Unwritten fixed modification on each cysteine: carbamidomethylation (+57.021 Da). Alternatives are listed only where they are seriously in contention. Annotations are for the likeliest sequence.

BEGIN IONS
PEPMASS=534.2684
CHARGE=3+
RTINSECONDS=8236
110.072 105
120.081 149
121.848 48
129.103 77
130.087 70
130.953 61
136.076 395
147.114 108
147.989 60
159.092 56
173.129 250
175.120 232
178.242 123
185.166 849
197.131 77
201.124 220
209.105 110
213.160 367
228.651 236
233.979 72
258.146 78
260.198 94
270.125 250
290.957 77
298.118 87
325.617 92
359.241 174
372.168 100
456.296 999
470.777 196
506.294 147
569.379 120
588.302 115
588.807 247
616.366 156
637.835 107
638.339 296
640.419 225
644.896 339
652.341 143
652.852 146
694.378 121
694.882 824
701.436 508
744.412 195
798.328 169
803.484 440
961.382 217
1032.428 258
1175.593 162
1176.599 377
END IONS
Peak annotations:
ion	m/z
y(1)+ +R	175.12
y(3)+ +LA	359.24
y(4)+ +P	456.30
y(4)++	228.65
y(5)+ +L	569.38
y(6)+ +A	640.42
y(7)+ +Y	803.48
y(8)++ +H	470.78
y(9)++ +A	506.29
y(11)++ +YE	652.34
b(2)+ +(pyro)-QW	298.12
b(6)+	798.33
b(7)+ +Y	961.38
b(8)+ +A	1032.43
a(2)+	270.13
int. AHY	372.17
imm H	110.07
imm Y	136.08
imm W	159.09
Suggested sequence: (pyro)-QWYEAHYALPLAR 99%
Chemical formula: C77H105N19O19; Precursor mass error: -0.0 ppm; Bonds covered: 9 of 12; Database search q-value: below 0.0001; Protein: Small ribosomal subunit protein eS8 (rps-8, P48156); Species: Caenorhabditis elegans; Residues whose order the peaks leave open: Q1-W2, Y3-E4, L11-A12

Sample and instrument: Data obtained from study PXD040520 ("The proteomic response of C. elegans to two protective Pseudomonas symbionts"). Sample origin: Caenorhabditis elegans. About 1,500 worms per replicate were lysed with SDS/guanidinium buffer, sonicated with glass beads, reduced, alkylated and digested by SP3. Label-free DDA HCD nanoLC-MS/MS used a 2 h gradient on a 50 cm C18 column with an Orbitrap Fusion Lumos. Conditions of this sample: material: whole body; genotype: wild type; treatment: Pseudomonas lurida MYb11; time: 12 h post L4 (young adult); medium: peptone-free medium plates. Protease for the digest: trypsin. Run on Orbitrap Fusion Lumos, fragmented with HCD.